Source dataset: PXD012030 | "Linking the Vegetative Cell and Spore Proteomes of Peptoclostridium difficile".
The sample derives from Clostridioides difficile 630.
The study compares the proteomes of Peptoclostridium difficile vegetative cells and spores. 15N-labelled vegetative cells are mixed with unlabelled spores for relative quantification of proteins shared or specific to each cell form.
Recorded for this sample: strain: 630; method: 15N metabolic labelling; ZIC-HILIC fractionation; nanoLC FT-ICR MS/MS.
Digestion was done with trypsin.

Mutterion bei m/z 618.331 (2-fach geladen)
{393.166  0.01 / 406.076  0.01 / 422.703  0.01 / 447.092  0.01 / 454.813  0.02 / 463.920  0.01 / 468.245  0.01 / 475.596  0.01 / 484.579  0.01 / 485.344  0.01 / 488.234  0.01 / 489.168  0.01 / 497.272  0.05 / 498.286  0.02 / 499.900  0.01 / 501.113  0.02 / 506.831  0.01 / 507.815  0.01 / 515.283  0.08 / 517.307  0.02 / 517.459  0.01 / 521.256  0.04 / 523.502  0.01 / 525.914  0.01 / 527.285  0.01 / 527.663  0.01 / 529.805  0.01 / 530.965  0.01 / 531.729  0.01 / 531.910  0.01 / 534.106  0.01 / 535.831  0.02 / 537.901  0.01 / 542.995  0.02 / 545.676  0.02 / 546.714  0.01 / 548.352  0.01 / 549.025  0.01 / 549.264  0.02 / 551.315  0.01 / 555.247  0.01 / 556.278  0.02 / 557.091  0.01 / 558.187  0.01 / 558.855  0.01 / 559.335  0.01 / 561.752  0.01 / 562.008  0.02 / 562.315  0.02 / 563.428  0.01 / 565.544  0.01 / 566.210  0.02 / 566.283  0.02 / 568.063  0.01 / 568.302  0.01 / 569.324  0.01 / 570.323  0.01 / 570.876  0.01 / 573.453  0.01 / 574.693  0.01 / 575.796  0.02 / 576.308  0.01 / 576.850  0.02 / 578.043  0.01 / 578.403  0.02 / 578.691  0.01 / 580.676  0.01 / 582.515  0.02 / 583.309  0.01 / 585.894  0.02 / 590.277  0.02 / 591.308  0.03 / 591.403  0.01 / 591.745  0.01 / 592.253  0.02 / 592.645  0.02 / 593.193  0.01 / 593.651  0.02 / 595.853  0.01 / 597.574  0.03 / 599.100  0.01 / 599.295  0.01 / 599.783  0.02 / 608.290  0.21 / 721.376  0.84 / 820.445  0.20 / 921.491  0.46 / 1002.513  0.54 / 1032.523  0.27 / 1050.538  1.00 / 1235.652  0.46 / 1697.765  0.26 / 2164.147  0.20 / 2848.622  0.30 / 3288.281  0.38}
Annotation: y5 at 521.256, y6 at 608.290, y7 at 721.376, y8 at 820.445, y9 at 921.491, y10 at 1050.538, b5 at 515.283, b10 at 1002.513, y6-H2O at 590.277, y10-H2O at 1032.523, b5-H2O at 497.272, p at 1235.652
Best candidate: GKETVISTADSK
Assignment confidence: almost certain
Close rivals: none in contention
Modifications: none
Chemical formula: C51H90N14O21
Matched intensity: 64%
Protein match: Acetate kinase (ackA, Q18B36)
Residues: 364-375
Measured neutral mass: 1234.647 Da
Residues whose order the peaks leave open: G1-K2, T8-D10, S11-K12